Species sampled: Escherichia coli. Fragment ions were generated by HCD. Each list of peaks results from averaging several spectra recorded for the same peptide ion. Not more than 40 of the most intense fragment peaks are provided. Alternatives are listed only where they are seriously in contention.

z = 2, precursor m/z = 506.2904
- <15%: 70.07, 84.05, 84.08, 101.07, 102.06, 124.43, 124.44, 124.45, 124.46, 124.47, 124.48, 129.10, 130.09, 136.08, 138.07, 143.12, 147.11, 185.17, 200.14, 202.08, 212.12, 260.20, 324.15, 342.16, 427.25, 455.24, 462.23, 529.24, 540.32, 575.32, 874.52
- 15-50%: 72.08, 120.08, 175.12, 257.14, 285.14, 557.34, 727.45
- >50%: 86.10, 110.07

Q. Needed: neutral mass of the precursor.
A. 1010.566 Da. Working: subtract the proton mass 1.00728 from the m/z, then multiply by 2.

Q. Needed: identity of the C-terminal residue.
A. Arginine, written R.

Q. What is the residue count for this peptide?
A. It contains 9 residues.

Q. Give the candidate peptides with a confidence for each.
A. HFGIPATLR
Reliability: 0.99

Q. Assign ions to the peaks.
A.
ion	m/z
imm P	70.07
imm L/I	86.10
imm H	110.07
imm F	120.08
y1	175.12
a2	257.14
b2	285.14
b3-H2O	324.15
b3	342.16
a4	427.25
b4	455.24
y5-NH3	540.32
y5	557.34
y7	727.45
y8	874.52

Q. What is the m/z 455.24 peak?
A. The m/z 455.24 peak is b4, meaning the first 4 residues (HFGI), charge 1+.

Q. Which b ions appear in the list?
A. b2, b3 and b4.